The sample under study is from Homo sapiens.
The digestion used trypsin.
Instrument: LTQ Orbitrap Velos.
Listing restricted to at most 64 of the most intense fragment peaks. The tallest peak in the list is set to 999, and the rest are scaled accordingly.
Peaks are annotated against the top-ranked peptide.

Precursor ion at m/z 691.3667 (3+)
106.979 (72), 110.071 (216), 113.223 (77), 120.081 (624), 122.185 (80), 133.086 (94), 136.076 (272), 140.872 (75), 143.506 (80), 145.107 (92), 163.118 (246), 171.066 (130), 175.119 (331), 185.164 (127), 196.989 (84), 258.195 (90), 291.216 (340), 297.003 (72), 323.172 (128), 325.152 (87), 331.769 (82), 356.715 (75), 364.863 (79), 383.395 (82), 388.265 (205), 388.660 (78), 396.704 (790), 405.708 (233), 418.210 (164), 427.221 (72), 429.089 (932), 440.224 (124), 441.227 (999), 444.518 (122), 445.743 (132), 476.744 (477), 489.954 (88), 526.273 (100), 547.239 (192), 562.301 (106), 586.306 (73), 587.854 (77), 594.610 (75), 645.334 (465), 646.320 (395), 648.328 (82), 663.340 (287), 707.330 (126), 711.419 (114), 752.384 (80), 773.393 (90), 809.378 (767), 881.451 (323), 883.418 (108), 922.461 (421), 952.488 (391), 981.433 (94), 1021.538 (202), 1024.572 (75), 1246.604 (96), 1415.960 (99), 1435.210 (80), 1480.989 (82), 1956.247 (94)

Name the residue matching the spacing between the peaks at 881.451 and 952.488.
Taking the difference yields 71.037, in agreement with alanine (A), residue mass 71.037.

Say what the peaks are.
imm(F) 120.081, imm(Y) 136.076, y1 175.119, y3 418.210, y4 547.239, b5 562.301, b6-18 645.334, y5 646.320, b6 663.340, y6 809.378, b8 881.451, y7 922.461, b9 952.488, y8 1021.538

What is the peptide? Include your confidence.
[iTRAQ4plex]-GSTTATFAAVVLYVENER
Match probability: 99%
Lower-ranked matches: -

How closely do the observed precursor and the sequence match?
The error is +3.6 ppm, given a calculated m/z of 691.3642.

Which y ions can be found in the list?
y1, y3, y4, y5, y6, y7 and y8.